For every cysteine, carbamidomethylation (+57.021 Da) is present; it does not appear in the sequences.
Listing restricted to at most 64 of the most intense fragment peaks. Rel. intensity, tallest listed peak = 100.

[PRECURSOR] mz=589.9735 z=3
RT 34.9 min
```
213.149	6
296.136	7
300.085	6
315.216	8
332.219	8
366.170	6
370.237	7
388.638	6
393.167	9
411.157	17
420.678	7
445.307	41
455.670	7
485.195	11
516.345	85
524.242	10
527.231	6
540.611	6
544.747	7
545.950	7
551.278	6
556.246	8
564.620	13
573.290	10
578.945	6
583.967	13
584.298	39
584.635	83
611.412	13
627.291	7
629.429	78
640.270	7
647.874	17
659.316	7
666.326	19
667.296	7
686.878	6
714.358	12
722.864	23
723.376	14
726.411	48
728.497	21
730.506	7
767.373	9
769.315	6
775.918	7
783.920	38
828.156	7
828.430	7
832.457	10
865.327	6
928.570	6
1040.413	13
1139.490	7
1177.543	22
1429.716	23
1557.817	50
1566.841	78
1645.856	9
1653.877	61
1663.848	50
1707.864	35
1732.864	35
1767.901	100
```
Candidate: NSDGTHLDEAVLALGKK (99%)
PTMs: none
Calculated monoisotopic mass: 1766.9163 Da
Precursor error: -9.9 ppm
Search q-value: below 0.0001
Labelled peaks: 300.085 = b3-17, 315.216 = y6(2+), 411.157 = int. DGTH, 420.678 = b8(2+), 445.307 = y4, 485.195 = b9(2+), 516.345 = y5, 583.967 = prec-18(3+), 584.298 = prec-17(3+), 629.429 = y6, 726.411 = y14(2+), 728.497 = y7, 783.920 = y15(2+), 928.570 = y9, 1040.413 = b10, 1139.490 = b11, 1566.841 = y15, 1653.877 = y16, 1767.901 = prec

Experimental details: The digest was prepared with trypsin.